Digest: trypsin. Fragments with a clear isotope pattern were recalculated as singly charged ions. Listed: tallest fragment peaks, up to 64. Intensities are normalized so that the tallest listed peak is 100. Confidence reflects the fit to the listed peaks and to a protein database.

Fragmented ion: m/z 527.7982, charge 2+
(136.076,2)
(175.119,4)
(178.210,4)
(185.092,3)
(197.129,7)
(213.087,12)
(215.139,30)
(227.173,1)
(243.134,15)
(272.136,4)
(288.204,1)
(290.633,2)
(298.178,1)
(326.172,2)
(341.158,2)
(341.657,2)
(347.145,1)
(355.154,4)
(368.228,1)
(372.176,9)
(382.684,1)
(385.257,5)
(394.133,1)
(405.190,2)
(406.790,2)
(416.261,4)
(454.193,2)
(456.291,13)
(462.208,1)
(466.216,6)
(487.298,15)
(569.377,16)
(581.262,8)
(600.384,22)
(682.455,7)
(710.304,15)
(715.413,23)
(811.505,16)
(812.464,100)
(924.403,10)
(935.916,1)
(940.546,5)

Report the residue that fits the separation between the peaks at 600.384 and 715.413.
The observed gap, 115.029, agrees with the residue mass of aspartate (D), 115.027.

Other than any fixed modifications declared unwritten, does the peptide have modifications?
Negative.

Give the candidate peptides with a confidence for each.
- ELPDLAQLR: confident, 99%

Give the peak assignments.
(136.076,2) [unassigned]
(175.119,4) [y1]
(178.210,4) [unassigned]
(185.092,3) [int(PD-CO)]
(197.129,7) [unassigned]
(213.087,12) [int(PD)]
(215.139,30) [a2]
(227.173,1) [unassigned]
(243.134,15) [b2]
(272.136,4) [unassigned]
(288.204,1) [y2]
(290.633,2) [unassigned]
(298.178,1) [unassigned]
(326.172,2) [int(LPD)]
(341.158,2) [unassigned]
(341.657,2) [unassigned]
(347.145,1) [unassigned]
(355.154,4) [unassigned]
(368.228,1) [unassigned]
(372.176,9) [unassigned]
(382.684,1) [unassigned]
(385.257,5) [unassigned]
(394.133,1) [unassigned]
(405.190,2) [unassigned]
(406.790,2) [unassigned]
(416.261,4) [y3]
(454.193,2) [unassigned]
(456.291,13) [unassigned]
(462.208,1) [unassigned]
(466.216,6) [unassigned]
(487.298,15) [y4]
(569.377,16) [unassigned]
(581.262,8) [unassigned]
(600.384,22) [y5]
(682.455,7) [unassigned]
(710.304,15) [unassigned]
(715.413,23) [y6]
(811.505,16) [unassigned]
(812.464,100) [y7]
(924.403,10) [unassigned]
(935.916,1) [unassigned]
(940.546,5) [unassigned]

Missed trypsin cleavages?
No site was missed.

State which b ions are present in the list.
b2.

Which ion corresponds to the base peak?
m/z: 812.464 | Ion: y7 | Description: the last 7 residues (PDLAQLR), charge 1+

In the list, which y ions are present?
y1, y2, y3, y4, y5, y6 and y7.